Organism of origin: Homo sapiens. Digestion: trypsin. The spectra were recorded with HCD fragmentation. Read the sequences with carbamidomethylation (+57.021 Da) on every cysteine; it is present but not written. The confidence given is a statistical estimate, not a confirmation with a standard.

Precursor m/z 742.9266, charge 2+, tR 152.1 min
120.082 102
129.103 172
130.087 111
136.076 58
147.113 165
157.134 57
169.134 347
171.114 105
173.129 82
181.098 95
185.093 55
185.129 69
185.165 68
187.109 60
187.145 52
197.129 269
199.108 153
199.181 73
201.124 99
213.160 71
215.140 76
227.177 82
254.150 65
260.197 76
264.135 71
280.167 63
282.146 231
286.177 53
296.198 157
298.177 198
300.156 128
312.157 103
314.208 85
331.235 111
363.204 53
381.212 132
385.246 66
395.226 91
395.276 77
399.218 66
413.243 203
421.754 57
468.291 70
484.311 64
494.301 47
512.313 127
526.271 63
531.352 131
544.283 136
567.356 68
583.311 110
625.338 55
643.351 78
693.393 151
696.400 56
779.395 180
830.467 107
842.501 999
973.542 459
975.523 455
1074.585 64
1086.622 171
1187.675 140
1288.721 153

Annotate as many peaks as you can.
147.11: y1 +K
260.20: y2 +L
331.24: y3 +A
531.35: y5 +TV
842.50: y8 +PVN[Deamidated]
421.75: y8++
973.54: y9 +M
1086.62: y10 +L
1187.68: y11 +T
1288.72: y12 +T
693.39: y13++ +P
197.13: b2 +VP
298.18: b3 +T
512.31: b5 +TL
643.35: b6 +M
129.10: y1-H2O
130.09: y1-NH3
314.21: y3-NH3
413.24: y8-NH3++
280.17: b3-H2O
381.21: b4-H2O
494.30: b5-H2O
625.34: b6-H2O
169.13: a2
484.31: a5
157.13: internal AL-CO
171.11: internal VA
173.13: internal TV-CO
181.10: internal PT-H2O
185.13: internal AL
187.15: internal TL-CO
199.11: internal PT
201.12: internal TV
215.14: internal TL
282.15: internal PTT-H2O
300.16: internal PTT
312.16: internal PVN[Deamidated]
385.25: internal TVAL
544.28: internal PTTLM
583.31: internal PVN[Deamidated]TVA

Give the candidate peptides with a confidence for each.
1. VPTTLMPVN[Deamidated]TVALK (firm)

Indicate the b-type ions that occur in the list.
b2, b3, b5 and b6.